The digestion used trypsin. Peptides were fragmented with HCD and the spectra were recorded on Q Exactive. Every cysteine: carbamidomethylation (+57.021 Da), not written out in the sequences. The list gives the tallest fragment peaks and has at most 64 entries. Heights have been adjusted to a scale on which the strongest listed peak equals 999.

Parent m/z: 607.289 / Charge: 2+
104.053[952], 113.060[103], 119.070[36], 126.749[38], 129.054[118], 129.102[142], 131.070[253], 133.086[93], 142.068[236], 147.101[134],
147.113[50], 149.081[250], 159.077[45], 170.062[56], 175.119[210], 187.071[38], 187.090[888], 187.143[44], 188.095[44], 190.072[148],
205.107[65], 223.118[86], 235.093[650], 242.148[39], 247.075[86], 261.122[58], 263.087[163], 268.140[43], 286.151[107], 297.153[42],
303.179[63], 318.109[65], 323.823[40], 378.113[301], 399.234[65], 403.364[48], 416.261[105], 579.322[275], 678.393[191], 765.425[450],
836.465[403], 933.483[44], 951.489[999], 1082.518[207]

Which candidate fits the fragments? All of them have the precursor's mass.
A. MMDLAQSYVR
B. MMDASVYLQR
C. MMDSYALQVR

B fits best.

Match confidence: confident
Peak labels: 104.05: imm. M, 159.08: internal AS, 175.12: y1, 187.07: internal DA, 235.09: a2, 242.15: internal LQ, 247.08: internal MD, 263.09: b2, 286.15: y2-NH3, 303.18: y2, 318.11: internal MDA, 378.11: b3, 399.23: y3-NH3, 416.26: y3, 579.32: y4, 678.39: y5, 765.43: y6, 836.47: y7, 933.48: y8-H2O, 951.49: y8, 1082.52: y9